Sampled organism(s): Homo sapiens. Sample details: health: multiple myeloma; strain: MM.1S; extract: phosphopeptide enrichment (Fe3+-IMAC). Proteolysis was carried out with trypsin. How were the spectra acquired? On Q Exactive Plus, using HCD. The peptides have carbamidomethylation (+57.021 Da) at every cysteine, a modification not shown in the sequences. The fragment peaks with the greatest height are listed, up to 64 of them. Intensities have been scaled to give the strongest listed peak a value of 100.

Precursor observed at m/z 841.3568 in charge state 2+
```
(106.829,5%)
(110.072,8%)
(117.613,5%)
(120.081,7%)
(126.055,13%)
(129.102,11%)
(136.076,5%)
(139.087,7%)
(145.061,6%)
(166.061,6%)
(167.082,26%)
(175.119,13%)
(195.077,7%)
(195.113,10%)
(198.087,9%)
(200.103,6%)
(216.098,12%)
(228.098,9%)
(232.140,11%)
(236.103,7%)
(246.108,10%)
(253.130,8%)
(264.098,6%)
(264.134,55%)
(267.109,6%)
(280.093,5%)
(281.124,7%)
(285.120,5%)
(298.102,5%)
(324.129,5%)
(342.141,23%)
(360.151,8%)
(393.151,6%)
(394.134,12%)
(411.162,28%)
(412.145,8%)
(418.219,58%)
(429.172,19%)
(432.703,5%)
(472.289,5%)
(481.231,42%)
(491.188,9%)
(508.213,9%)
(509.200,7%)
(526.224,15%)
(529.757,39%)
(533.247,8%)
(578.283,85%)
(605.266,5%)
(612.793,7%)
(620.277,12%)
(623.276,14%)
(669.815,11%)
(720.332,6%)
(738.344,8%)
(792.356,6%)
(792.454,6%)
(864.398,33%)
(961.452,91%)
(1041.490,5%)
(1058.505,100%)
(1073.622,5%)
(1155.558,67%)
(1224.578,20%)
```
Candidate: SGTNS(ph)PPPPFSDWGR (almost certain)
Mods: phosphorylation on S5
Formula: C71H101N20O26P
Monoisotopic mass: 1680.6934 Da
Precursor error: +3.4 ppm
Matched intensity: 70%
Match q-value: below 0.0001
Protein: F-box only protein 4 (FBXO4, Q9UKT5)
Residues: 8-22
Measured neutral mass: 1680.699 Da
Order taken from the database: S1-G2, P9-F10
Peak identities: {"imm. F": 120.081, "b2": 145.061, "y1": 175.119, "int(PP)": 195.113, "int(TN-H2O)": 198.087, "int(TN)": 216.098, "b3-H2O": 228.098, "y2": 232.140, "b3": 246.108, "b4-H2O": 342.141, "b4": 360.151, "y3": 418.219, "b5-H3PO4": 429.172, "y7^2": 432.703, "y8^2": 481.231, "b6-H3PO4": 526.224, "y9^2": 529.757, "y4": 533.247, "y10^2": 578.283, "y11-H3PO4^2": 612.793, "y5": 620.277, "b7-H3PO4": 623.276, "y12-H3PO4^2": 669.815, "b8-H3PO4": 720.332, "y7": 864.398, "y8": 961.452, "y9": 1058.505, "y10": 1155.558, "y11-H3PO4": 1224.578}